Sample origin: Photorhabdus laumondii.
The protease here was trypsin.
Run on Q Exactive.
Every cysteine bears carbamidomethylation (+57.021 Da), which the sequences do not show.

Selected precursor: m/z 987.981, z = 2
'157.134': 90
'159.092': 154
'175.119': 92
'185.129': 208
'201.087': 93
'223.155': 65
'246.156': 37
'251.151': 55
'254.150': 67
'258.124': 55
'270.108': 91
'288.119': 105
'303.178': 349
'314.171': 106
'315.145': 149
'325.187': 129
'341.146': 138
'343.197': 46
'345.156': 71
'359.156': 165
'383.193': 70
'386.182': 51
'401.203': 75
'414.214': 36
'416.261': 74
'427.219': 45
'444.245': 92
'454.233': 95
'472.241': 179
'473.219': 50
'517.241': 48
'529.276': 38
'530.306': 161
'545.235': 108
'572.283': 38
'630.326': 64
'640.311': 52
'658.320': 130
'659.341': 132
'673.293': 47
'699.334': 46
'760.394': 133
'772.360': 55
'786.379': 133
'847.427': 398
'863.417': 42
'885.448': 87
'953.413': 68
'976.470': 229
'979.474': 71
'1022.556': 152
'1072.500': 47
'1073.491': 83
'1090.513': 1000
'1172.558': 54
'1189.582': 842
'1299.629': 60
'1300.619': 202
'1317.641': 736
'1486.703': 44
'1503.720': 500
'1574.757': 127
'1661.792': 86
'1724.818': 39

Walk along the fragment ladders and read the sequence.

The precursor has m/z 987.981 and charge 2+, which gives a neutral mass of 1973.947 Da.

The y ladder begins at 19.018 (water plus a proton) and is read from the C-terminus:
y1 175.119: +156.101 = R
y2 246.156: +71.037 = A
y3 303.178: +57.022 = G
y4 416.261: +113.083 = L/I
y5 530.306: +114.045 = N
y7 760.394: +230.088 = a mass that would fit E + T
y8 847.427: +87.033 = S
y9 976.470: +129.043 = E
y10 1090.513: +114.043 = N
y11 1189.582: +99.069 = V
y12 1317.641: +128.059 = Q
y13 1503.720: +186.079 = W
y14 1574.757: +71.037 = A
y15 1661.792: +87.035 = S
Delta (MH+ - last y): 313.16 = a gap of unknown composition

b ladder as read from the N-terminus, with a proton (1.007) as the base:
b2 185.129: +184.122 = a mass that would fit A + L/I
b3 314.171: +129.042 = E
b4 401.203: +87.032 = S
b5 472.241: +71.038 = A
b6 658.320: +186.079 = W
b7 786.379: +128.059 = Q
b8 885.448: +99.069 = V

Combined: {184.122}ESAWQVNES{230.088}NLGAR. These steps give only the mass of each gap. L = Leu or Ile.

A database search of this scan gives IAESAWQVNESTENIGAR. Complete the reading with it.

IA accounts for the 184.122 gap (calc. 184.121).
TE accounts for the 230.088 gap (calc. 230.090).
Total: 1973.944 Da calculated, 1973.947 Da from the precursor.

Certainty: confident
Peak identities: y10 (1090.513), y11 (1189.582), y12 (1317.641), y13 (1503.720), y8 (847.427), y3 (303.178), y9 (976.470), b2 (185.129), y12-NH3 (1300.619), b5 (472.241), int AESA (359.156), y5 (530.306), imm(W) (159.092), int WQ (315.145), y7 (760.394), b7 (786.379), b6 (658.320), y14 (1574.757), b3 (314.171), int AES (288.119), b5-H2O (454.233), int AE (201.087), y1 (175.119), a5 (444.245), int AES-H2O (270.108), a2 (157.134), b8 (885.448), y15 (1661.792), y10-NH3 (1073.491), b4 (401.203), y4 (416.261), int SAW (345.156), precursor-NH3^2+ (979.474), b4-H2O (383.193), a6 (630.326), int AW (258.124), y11-NH3 (1172.558), b6-H2O (640.311), int AWQ (386.182), int SAWQ (473.219), y10-H2O (1072.500), y13-NH3 (1486.703), y2 (246.156), int WQV (414.214)
Probable co-eluting peptide: HISHDFTDPLIWSHNR (2+, m/z 987.98): b2 (251.151), y5 (699.334), b8 (953.413), y8 (1022.556), y14 (1724.818)